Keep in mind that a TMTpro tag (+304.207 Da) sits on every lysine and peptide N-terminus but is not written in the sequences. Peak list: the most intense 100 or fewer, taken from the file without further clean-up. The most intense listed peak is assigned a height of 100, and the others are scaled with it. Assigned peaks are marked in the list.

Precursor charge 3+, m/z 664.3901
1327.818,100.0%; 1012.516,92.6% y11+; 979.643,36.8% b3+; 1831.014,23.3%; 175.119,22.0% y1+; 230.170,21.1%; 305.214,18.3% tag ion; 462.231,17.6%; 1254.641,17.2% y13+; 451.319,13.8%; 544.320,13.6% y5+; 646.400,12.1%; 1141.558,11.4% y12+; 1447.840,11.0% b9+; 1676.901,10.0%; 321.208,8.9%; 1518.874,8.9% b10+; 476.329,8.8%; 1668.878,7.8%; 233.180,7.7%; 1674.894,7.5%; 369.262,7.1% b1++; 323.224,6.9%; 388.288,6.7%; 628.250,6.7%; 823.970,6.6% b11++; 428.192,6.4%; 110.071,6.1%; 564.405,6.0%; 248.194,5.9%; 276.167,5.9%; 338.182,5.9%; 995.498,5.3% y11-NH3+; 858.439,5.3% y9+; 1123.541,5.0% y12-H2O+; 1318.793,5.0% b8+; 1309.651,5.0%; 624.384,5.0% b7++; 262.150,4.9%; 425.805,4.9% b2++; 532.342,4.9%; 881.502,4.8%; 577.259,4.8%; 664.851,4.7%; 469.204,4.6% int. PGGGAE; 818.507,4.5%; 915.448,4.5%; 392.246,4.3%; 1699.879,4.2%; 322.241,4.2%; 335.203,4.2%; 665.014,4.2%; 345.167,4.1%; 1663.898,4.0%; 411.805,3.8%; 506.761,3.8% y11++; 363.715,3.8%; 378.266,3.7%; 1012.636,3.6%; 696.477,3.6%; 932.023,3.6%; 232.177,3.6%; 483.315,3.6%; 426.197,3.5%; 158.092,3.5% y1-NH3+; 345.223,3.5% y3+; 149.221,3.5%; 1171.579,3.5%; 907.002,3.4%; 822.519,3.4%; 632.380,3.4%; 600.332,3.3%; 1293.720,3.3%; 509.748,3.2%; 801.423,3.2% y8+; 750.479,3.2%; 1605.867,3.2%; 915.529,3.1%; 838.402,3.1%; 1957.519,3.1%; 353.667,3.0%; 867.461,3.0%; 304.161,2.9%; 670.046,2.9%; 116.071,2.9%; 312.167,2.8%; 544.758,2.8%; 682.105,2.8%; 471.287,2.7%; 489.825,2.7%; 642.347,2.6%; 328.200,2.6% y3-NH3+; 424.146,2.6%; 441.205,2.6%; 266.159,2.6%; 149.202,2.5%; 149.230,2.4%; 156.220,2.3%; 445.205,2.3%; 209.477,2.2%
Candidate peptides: {"KLEPGGGAEAQAVR": 0.99}
Modified residues: only the fixed ones
Formula: C74[13C]14H149N21[15N]4O26
Precursor mass error: +1.4 ppm
Share of listed intensity explained: 38%
Protein's organism: Mus musculus
Order not fixed by the main ion series: P4-G5, A12-V13

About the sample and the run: The biological source of the sample is Mus musculus. Recorded for this sample: strain: C57BL/6J; genotype: wild type; mixed in run: ages 6, 15, 24 and 30 months. The proteins underwent trypsin digestion. Acquisition was done on Orbitrap Fusion Lumos.